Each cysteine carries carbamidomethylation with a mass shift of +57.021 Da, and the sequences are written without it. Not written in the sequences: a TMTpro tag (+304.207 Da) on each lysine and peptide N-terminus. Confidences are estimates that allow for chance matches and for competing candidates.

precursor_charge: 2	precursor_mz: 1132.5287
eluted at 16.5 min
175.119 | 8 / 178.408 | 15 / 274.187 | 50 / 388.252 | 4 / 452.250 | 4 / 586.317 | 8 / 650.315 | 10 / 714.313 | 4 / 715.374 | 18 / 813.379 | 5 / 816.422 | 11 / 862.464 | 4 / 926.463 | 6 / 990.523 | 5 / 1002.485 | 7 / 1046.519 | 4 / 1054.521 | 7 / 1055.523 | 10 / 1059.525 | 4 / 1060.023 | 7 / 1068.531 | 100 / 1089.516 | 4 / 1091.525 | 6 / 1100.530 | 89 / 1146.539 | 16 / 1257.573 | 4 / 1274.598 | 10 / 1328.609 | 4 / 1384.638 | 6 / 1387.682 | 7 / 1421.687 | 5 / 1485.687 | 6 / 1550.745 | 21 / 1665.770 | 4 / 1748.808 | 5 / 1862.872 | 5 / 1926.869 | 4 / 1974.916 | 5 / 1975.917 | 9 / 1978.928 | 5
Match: M[+15.9949]M[+15.9949]DYLQGSGETPQTDVR
Assignment confidence: near certain, 99%
Mods: oxidation on M1 and oxidation on M2; Calculated monoisotopic mass: 2263.0421 Da; Backbone bonds with an ion: 12 of 16; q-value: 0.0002; Taxon: Homo sapiens
Fragment assignments: 175.119 (y1+); 274.187 (y2+); 715.374 (y6+); 816.422 (y7+); 1002.485 (y9+); 1089.516 (y10+); 1146.539 (y11+); 1274.598 (y12+); 1387.682 (y13+); 1550.745 (y14+); 1665.770 (y15+); 452.250 (b1+); 714.313 (b3+); 1257.573 (y12-NH3+); 1748.808 (y16-CH4SO+); 650.315 (b3-CH4SO+); 813.379 (b4-CH4SO+); 926.463 (b5-CH4SO+); 1054.521 (b6-CH4SO+); 1384.638 (b10-CH4SO+); 1485.687 (b11-CH4SO+); 1926.869 (b15-CH4SO+); 1100.530 (precursor-CH4SO++)

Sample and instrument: Sample: Homo sapiens. Sample details: strain: HCT116; material: cell lysate; extract: soluble fraction after 48-58 °C heat gradient; multiplexed treatments: water control, O-acetyl-ADP-ribose, ADP-ribose, nicotinamide, NAD, AMP (1 mM each). Proteins were digested with trypsin. Instrument and fragmentation method: Orbitrap Fusion Lumos, HCD.